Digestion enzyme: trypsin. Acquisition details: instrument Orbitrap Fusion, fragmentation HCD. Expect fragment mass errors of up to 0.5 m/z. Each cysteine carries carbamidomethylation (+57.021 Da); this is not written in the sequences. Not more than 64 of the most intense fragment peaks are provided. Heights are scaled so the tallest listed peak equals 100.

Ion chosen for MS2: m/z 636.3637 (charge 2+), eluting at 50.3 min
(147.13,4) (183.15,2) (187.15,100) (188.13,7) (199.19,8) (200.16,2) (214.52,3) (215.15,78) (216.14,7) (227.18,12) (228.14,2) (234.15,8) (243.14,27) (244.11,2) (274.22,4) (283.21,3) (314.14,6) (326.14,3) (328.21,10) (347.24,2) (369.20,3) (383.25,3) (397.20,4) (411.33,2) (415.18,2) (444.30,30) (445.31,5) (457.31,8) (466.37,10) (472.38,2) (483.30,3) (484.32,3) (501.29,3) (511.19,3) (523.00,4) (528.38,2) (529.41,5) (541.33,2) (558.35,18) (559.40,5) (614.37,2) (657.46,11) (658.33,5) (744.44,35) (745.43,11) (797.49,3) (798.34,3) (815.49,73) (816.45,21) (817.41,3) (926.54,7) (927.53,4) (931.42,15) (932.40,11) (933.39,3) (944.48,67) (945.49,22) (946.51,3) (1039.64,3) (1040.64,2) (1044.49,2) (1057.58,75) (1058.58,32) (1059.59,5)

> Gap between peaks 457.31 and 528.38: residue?
gap=71.07; residue=alanine (A); residue mass=71.04

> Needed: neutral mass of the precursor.
Evaluating 2 × (m/z − 1.00728) gives 1270.713 Da.

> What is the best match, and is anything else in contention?
TIIEASVNPISK [confident]

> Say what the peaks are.
  147.13 y1+
  187.15 a2+
  215.15 b2+
  234.15 y2+
  328.21 b3+
  347.24 y3+
  444.30 y4+
  445.31 y4+ 13C
  457.31 b4+
  528.38 b5+
  529.41 y10++
  541.33 y5-NH3+
  558.35 y5+
  559.40 y5+ 13C
  657.46 y6+
  658.33 y6+ 13C
  744.44 y7+
  745.43 y7+ 13C
  797.49 y8-H2O+
  815.49 y8+
  816.45 y8+ 13C
  926.54 y9-H2O+
  944.48 y9+
  945.49 y9+ 13C
  1039.64 y10-H2O+
  1057.58 y10+
  1058.58 y10+ 13C